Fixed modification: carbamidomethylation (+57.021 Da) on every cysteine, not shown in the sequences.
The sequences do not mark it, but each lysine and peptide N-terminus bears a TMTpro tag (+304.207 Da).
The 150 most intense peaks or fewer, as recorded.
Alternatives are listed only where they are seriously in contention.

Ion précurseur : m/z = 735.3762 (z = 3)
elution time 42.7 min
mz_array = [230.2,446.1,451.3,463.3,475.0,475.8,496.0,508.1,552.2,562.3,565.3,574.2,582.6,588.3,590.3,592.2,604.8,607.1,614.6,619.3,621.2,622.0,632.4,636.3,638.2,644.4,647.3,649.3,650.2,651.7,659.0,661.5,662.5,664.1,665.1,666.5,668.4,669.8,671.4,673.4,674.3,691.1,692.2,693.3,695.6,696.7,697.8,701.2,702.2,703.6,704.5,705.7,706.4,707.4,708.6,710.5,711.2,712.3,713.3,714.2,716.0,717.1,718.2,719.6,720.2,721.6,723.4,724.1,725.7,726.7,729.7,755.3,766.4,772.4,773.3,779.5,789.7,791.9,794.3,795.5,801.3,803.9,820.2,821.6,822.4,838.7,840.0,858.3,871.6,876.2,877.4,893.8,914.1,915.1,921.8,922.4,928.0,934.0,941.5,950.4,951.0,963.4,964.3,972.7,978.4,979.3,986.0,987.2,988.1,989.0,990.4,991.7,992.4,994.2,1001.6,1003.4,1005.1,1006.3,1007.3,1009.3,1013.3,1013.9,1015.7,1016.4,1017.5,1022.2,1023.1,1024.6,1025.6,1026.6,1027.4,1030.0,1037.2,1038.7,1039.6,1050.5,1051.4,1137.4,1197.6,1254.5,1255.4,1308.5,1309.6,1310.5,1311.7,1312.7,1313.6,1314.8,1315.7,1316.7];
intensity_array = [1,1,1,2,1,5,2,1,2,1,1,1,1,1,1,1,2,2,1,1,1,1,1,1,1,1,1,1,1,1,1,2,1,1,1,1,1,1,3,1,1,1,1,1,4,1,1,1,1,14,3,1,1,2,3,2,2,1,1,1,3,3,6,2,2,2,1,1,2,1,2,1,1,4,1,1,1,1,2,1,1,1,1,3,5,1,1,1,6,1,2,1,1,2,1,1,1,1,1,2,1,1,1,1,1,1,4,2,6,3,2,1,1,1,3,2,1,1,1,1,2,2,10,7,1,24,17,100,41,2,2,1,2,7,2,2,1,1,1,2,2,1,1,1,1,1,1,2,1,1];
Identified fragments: b8++ 475.8, b15++ 772.4, b7 794.3, b17++ 871.6, b18++ 915.1, b8 950.4, b21++ 1015.7
Putative IDs:
- GGGGGGFRGFSSGSAVVSGGSR: high
Formula: C86[13C]7H147N29[15N]2O31; Error: +0.6 ppm; Share of listed intensity explained: 7%; Bond coverage: 6 of 21; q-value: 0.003; Protein: Keratin, type II cytoskeletal 2 epidermal (KRT2, P35908); Protein positions: 13-34; Organism: Homo sapiens; Measured neutral mass: 2203.107 Da; Order not fixed by the main ion series: G1-F7, G9-A15, G19-S21

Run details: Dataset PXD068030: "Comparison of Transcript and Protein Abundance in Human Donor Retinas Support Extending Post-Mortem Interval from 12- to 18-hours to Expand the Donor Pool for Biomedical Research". The specimen is from Homo sapiens. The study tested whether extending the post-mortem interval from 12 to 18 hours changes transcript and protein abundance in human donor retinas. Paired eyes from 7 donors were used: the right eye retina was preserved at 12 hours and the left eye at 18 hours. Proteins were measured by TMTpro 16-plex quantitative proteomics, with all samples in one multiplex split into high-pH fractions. Sample details: material: retina (macular punch inferior to fovea); mixed in multiplex: post-mortem interval 12 h and 18 h, 7 donors; fraction: high pH fraction 33% acetonitrile. Proteins were subjected to digestion with trypsin. Acquired on Orbitrap Eclipse with CID. Fragments were measured at unit resolution, so match them within 0.5 m/z.